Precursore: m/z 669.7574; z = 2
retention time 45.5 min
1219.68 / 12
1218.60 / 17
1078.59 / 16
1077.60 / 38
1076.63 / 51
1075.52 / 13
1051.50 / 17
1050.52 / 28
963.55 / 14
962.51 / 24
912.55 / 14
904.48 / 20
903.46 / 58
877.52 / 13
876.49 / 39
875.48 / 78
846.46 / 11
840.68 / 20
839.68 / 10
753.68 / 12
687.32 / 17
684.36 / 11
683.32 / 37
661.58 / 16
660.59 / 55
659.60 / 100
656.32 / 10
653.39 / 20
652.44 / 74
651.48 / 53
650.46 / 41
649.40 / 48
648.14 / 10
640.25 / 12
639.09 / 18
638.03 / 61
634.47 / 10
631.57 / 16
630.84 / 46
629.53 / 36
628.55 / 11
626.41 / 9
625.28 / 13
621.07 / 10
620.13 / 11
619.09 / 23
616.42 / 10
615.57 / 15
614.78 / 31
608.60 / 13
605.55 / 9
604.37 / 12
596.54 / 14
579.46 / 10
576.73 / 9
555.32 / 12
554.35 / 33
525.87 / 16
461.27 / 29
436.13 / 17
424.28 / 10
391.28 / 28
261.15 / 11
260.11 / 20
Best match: C(pam)NM(ox)GYEYSER
Probability: 0.75
Observed mass: 1337.500 Da
What each peak is: y(3) = 391.28; b(3) = 436.13; y(8) 2+ = 525.87; y(4) = 554.35; y(4) isotope = 555.32; b(5) = 656.32; y(5) = 683.32; y(5) isotope = 684.36; y(6) = 846.46; y(7) = 903.46; y(7) isotope = 904.48; y(8) = 1050.52; y(8) isotope = 1051.50

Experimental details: Sample source (organism): Homo sapiens. The digest was prepared with trypsin. Fragmentation by CID. Fragment tolerance: 0.5 m/z.